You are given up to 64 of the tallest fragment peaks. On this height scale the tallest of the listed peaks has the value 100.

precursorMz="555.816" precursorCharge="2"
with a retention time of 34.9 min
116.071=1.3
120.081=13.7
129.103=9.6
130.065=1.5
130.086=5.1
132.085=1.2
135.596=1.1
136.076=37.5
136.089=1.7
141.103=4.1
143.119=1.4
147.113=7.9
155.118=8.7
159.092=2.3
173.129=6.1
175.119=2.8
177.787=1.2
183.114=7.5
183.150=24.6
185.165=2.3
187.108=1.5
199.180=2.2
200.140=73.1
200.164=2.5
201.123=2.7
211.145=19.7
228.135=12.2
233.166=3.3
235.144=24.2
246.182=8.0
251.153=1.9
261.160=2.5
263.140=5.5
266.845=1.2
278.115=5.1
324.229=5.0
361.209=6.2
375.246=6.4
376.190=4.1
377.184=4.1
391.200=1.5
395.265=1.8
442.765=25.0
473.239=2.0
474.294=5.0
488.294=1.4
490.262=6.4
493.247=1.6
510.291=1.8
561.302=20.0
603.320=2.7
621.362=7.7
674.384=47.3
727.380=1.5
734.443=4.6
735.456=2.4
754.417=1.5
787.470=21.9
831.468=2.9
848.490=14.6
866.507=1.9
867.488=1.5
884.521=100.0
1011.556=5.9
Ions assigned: imm(F) (120.08), y1-H2O (129.10), y1-NH3 (130.09), imm(Y) (136.08), y1 (147.11), a2 (235.14), y2 (246.18), b2 (263.14), y3 (361.21), int FID (376.19), b3 (377.18), int YNL (391.20), b4-NH3 (473.24), y4 (474.29), b4 (490.26), y5 (621.36), y6 (734.44), y7-NH3 (831.47), y7 (848.49), y8 (1011.56)
Peptide call: VYNLFIDVK, very high
Modified residues: none

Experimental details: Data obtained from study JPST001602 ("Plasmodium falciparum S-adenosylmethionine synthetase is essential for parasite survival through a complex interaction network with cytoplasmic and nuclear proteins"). Proteins were proteolysed with trypsin. Fragmentation: HCD.